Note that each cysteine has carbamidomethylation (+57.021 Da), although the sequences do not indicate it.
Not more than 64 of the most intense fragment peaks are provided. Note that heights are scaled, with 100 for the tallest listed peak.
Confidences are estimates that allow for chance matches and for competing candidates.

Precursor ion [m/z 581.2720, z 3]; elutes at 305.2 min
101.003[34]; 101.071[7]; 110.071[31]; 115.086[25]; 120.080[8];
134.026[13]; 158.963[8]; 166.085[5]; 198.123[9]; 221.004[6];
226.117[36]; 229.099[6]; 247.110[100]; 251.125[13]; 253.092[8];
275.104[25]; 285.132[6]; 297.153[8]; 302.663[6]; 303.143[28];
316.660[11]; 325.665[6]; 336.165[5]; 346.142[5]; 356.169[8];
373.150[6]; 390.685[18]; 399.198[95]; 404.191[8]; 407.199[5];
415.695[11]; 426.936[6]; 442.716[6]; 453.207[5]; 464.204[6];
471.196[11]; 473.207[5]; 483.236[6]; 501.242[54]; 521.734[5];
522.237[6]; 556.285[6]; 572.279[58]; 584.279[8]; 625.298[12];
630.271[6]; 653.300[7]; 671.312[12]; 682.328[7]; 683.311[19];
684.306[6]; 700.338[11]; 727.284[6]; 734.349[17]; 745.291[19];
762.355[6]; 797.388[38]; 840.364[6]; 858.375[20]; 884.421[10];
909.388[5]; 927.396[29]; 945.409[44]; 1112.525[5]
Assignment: CLAFHDISPQAPTHF isolated at M+1, 90%
PTMs: only the fixed ones
Chemical formula: C79H113N21O22S
Theoretical neutral mass: 1739.8090 Da
Cleavages seen: 11 of 14
Protein: Adenosine 5'-monophosphoramidase HINT1 (HINT1, P49773)
Position in protein: 38-52
Measured neutral mass: 1740.794 Da (M+1 peak)
Residues whose order the peaks leave open: C1-L2, A3-F4, D6-I7
Annotated peaks:
101.003[34] = n/a; 101.071[7] = immonium Q; 110.071[31] = immonium H; 115.086[25] = n/a; 120.080[8] = immonium F;
134.026[13] = n/a; 158.963[8] = n/a; 166.085[5] = y1; 198.123[9] = internal PQ-CO; 221.004[6] = n/a;
226.117[36] = internal PQ; 229.099[6] = n/a; 247.110[100] = n/a; 251.125[13] = y4²⁺; 253.092[8] = internal HD;
275.104[25] = n/a; 285.132[6] = y2-H2O; 297.153[8] = internal PQA; 302.663[6] = n/a; 303.143[28] = y2;
316.660[11] = n/a; 325.665[6] = n/a; 336.165[5] = internal PTH; 346.142[5] = n/a; 356.169[8] = internal AFH;
373.150[6] = n/a; 390.685[18] = y7-NH3²⁺; 399.198[95] = y7²⁺; 404.191[8] = y3; 407.199[5] = internal APTH;
415.695[11] = n/a; 426.936[6] = n/a; 442.716[6] = y8²⁺; 453.207[5] = internal HDIS; 464.204[6] = n/a;
471.196[11] = internal AFHD; 473.207[5] = n/a; 483.236[6] = y4-H2O; 501.242[54] = y4; 521.734[5] = n/a;
522.237[6] = n/a; 556.285[6] = n/a; 572.279[58] = y5; 584.279[8] = n/a; 625.298[12] = y11²⁺;
630.271[6] = n/a; 653.300[7] = n/a; 671.312[12] = n/a; 682.328[7] = y6-H2O; 683.311[19] = y6-NH3;
684.306[6] = n/a; 700.338[11] = y6; 727.284[6] = n/a; 734.349[17] = y13²⁺; 745.291[19] = n/a;
762.355[6] = n/a; 797.388[38] = y7; 840.364[6] = n/a; 858.375[20] = n/a; 884.421[10] = y8;
909.388[5] = n/a; 927.396[29] = n/a; 945.409[44] = n/a; 1112.525[5] = y10

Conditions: The sample under study is from Homo sapiens. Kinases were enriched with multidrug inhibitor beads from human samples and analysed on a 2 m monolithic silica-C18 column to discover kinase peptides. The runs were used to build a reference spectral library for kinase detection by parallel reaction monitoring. Recorded for this sample: extract: multidrug inhibitor bead kinase enrichment; method: 2 m monolithic silica-C18 column, Q Exactive. The spectra were recorded with HCD fragmentation.